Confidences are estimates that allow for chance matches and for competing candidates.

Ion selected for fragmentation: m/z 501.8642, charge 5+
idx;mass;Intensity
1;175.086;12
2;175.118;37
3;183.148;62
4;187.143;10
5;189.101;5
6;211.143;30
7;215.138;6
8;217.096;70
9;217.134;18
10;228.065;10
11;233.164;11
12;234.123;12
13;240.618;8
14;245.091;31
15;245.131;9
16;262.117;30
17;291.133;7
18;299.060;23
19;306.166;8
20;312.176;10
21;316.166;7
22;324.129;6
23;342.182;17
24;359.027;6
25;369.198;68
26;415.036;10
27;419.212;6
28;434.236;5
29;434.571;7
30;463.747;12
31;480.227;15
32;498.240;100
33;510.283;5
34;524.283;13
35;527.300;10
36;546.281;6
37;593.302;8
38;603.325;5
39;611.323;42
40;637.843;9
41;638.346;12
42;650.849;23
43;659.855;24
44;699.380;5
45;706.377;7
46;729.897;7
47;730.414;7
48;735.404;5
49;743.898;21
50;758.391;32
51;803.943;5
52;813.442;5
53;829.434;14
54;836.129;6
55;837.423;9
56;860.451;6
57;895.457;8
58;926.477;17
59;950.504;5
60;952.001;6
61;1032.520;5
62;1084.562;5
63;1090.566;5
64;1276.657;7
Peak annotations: 175.118 [y(1) +R], 312.176 [y(2) +H], 369.198 [y(3) +G], 498.240 [y(4) +E], 611.323 [y(5) +I], 306.166 [y(5)^2], 758.391 [y(6) +F], 829.434 [y(7) +A], 926.477 [y(8) +P], 463.747 [y(8)^2], 895.457 [y(16)^2], 952.001 [y(17)^2 +L], 262.117 [b(2) +FN], 480.227 [y(4)-H2O], 240.618 [y(4)-H2O^2], 245.091 [b(2)-NH3], 234.123 [a(2)], 183.148 [int(PI-CO)], 211.143 [int(PI)], 217.134 [int(IM-CO)], 245.131 [int(IM)], 316.166 [int(MLA)], 324.129 [int(EGH)], 342.182 [int(PIM)], 603.325 [int(PHIGTP)]
Match: FNPIMLAMRPHIGTPAFIEGHR
Est. probability: 0.99
Close rivals: none
Mods: none | Elemental formula: C114H177N33O27S2 | Calculated mass: 2504.2933 Da | Mass error: -3.5 ppm | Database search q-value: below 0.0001 | Species: Nitrospira moscoviensis

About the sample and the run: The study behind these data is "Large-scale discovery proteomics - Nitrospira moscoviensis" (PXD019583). The sample originates from Nitrospira moscoviensis. Recorded for this sample: run type: fraction series; strain: M-1; genome: NZ_CP011801.1; material: cells; medium: NOB mineral salts medium with nitrite; setting: membrane bioreactor, steady state; extract: soluble protein fraction, high pH reversed-phase fractionated; fraction: high pH fraction 8. Digestion protease: trypsin. Instrument = Q Exactive.